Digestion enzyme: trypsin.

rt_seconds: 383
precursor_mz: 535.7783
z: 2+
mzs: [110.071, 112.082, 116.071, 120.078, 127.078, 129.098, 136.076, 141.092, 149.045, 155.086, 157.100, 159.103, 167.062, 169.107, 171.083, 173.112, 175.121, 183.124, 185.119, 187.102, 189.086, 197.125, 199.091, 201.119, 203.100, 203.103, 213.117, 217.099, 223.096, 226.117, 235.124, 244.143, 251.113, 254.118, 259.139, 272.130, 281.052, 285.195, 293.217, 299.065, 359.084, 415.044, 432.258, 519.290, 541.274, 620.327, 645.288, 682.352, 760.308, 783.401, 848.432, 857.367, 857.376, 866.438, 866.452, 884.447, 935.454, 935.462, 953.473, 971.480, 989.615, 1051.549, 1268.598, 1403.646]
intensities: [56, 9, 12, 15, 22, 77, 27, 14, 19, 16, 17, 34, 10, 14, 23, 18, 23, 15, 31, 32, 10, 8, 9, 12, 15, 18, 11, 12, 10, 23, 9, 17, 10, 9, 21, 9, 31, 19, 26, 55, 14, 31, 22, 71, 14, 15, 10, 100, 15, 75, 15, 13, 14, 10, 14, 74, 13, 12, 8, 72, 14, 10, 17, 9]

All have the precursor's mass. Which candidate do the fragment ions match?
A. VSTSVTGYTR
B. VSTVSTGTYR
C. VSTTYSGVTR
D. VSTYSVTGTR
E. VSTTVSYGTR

Result: C, VSTTYSGVTR. b and y ion matches: 4 for A, 4 for B, 7 for C, 5 for D and 5 for E.

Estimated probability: 99%
Annotated peaks: 136.076: Y immonium; 175.121: y1; 259.139: y2-NH3; 432.258: y4; 519.290: y5; 682.352: y6; 783.401: y7; 866.438: y8-H2O; 884.447: y8; 953.473: y9-H2O; 971.480: y9